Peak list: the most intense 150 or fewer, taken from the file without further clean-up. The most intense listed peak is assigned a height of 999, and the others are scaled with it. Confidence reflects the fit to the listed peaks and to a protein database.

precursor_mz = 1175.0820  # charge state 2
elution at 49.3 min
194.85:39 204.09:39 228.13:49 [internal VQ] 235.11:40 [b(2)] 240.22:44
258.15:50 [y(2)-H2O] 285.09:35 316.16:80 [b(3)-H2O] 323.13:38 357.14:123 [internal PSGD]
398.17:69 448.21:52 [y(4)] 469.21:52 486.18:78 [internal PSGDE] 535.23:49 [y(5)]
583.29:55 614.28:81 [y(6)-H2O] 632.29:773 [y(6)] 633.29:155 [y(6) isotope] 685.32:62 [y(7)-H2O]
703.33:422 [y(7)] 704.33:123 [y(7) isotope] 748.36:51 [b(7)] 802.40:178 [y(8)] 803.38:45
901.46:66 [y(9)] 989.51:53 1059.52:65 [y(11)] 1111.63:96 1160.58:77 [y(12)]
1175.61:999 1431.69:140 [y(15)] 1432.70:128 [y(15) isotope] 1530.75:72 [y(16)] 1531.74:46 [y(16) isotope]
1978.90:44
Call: FSVQTNAAVGDVTASVVAPSGDEK
Confidence: 99%
Modifications: none; Neutral mass: 2348.149 Da

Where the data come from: Recorded for this sample: organism: Dichocoenia stokesii; material: coral nubbin (tissue with skeleton). Protein digestion was performed with trypsin. Run on Orbitrap Fusion Lumos.